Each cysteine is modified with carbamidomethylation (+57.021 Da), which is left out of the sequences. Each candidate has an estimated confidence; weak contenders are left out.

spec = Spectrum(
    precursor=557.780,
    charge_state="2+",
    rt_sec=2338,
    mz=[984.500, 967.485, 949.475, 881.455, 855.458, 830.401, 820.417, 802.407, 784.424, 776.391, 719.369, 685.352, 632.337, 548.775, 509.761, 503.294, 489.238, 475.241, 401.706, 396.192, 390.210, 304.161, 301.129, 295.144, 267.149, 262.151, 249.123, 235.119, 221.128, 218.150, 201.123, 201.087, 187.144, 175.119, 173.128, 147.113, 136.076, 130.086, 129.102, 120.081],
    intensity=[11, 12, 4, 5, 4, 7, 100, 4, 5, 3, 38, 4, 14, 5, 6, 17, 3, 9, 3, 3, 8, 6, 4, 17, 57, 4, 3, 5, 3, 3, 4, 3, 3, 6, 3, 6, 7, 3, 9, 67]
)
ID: FFTSEIQSR, confident, 99%
Modifications: none
Elemental formula: C50H75N13O16
Calculated mass: 1113.5455 Da
Explained intensity: 78%
Protein: Diguanylate cyclase (SMUL_2148, A0AA86AMG1)
Position in protein: 593-601
Taxon: Sulfurospirillum multivorans
Observed mass: 1113.545 Da
Order not fixed by the main ion series: none
Fragment annotation: 820.42 -> y7, 120.08 -> imm F, 267.15 -> a2, 719.37 -> y6, 503.29 -> y4, 295.14 -> b2, 632.34 -> y5, 967.49 -> y8, 475.24 -> y8-H2O++, 390.21 -> y3, 175.12 -> y1, 548.78 -> precursor-H2O++, 802.41 -> y7-H2O, 262.15 -> y2, 949.48 -> y8-H2O, 396.19 -> b3, 249.12 -> int FT, 401.71 -> y7-H2O++, 221.13 -> int FT-CO

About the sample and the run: Organisms in this study: Sulfurospirillum multivorans and Sulfurospirillum cavolei NBRC 109482. Peptides were produced with trypsin as the protease. Instrument: Orbitrap Fusion, HCD.